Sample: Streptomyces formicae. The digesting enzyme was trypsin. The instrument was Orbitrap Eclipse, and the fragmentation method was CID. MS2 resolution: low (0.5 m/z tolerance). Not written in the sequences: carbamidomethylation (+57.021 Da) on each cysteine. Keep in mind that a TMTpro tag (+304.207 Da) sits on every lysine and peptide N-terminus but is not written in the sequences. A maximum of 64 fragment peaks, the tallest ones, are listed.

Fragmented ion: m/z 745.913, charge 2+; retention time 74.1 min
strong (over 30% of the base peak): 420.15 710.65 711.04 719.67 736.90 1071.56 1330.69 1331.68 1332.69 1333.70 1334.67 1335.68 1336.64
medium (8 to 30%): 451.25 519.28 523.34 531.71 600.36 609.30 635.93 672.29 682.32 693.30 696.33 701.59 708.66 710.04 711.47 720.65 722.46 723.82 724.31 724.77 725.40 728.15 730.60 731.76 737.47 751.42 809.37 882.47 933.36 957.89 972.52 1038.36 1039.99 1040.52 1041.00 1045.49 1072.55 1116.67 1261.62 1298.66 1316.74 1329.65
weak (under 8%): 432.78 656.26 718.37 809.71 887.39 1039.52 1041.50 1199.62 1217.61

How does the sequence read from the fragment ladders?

In neutral form, the 2+ precursor at m/z 745.913 has a mass of 1489.811 Da.

y ladder, starting at 19.018 for water plus a proton, read from the C-terminus:
y? 609.30: +590.28 = a gap, not read here
y? 722.46: +113.16 = L/I
y? 809.37: +86.91 = S
y? 972.52: +163.15 = Y
y? 1071.56: +99.04 = V
Spacing between the final y ion and MH+: 419.26 = D with the terminal +304.21

b series (read from the N-terminus; start 1.007, a proton):
b1 420.15: +419.14 = D with the terminal +304.21
b2 519.28: +99.13 = V
b3 682.32: +163.04 = Y
b5 882.47: +200.15 = a gap that may be A + E, or L/I + S, or T + V (this step gives no order)
b6 1045.49: +163.02 = Y
b7 1116.67: +71.18 = A
b8 1217.61: +100.94 = T
b9 1316.74: +99.13 = V
Spacing between the final b ion and MH+ minus water: 156.07 = R

The peptide in the match is DVYSLYATVR, at 1489.810 Da by calculation. The mass differences alone cannot distinguish L from I.

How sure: 99%
What each peak is:
  420.15 b1
  519.28 b2
  609.30 y5
  682.32 b3
  722.46 y6
  736.90 p-H2O^2
  751.42 b4-H2O
  809.37 y7
  882.47 b5
  972.52 y8
  1045.49 b6
  1071.56 y9
  1072.55 y9 isotope
  1116.67 b7
  1199.62 b8-H2O
  1217.61 b8
  1298.66 b9-H2O
  1316.74 b9